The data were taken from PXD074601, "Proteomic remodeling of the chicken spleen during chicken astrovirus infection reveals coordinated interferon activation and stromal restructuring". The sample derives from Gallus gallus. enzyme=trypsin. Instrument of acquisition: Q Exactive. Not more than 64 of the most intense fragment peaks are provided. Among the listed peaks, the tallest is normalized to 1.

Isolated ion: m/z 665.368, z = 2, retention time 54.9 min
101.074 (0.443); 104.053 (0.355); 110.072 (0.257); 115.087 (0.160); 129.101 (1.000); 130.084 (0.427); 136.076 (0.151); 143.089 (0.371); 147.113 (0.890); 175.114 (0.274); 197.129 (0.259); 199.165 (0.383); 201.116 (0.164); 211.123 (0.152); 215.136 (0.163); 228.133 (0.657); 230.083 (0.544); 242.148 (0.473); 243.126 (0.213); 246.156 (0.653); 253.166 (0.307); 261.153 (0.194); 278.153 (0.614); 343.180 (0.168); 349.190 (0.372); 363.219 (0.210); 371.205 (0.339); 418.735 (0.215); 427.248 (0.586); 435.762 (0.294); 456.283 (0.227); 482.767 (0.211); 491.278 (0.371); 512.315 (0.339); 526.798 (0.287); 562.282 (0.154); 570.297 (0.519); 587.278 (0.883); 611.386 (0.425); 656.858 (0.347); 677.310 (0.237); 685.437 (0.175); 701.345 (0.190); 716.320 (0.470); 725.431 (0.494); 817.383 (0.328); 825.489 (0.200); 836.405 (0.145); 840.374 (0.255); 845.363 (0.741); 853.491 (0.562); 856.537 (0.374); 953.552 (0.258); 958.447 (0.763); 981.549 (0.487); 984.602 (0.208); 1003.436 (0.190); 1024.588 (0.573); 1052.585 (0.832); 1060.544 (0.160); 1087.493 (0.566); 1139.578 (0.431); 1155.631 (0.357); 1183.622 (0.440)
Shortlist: {"LRLEVNQQAMK": 0.99}
Modified residues: none | Formula: C56H100N18O17S | Share of listed intensity explained: 46% | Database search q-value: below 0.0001 | Species: Gallus gallus | Measured neutral mass: 1328.721 Da | Order not fixed by the main ion series: L1-R2, L3-E4
Annotated peaks: 147.11 -> y1, 278.15 -> y2, 349.19 -> y3, 1060.54 -> y9, 512.32 -> b4, 611.39 -> b5, 725.43 -> b6, 363.22 -> b6++, 853.49 -> b7, 427.25 -> b7++, 981.55 -> b8, 491.28 -> b8++, 1052.59 -> b9, 526.80 -> b9++, 1183.62 -> b10, 129.10 -> y1-H2O, 130.08 -> y1-NH3, 253.17 -> b2-NH3, 418.74 -> b7-NH3++, 482.77 -> b8-NH3++, 825.49 -> a7, 953.55 -> a8, 1024.59 -> a9, 1155.63 -> a10, 656.86 -> precursor-NH3++, 104.05 -> imm(M)
Probably mixed in: AAVELEEPEDAR (2+, m/z 664.82): 242.15 -> b3, 246.16 -> y2, 587.28 -> y5, 716.32 -> y6, 845.36 -> y7, 958.45 -> y8, 1087.49 -> y9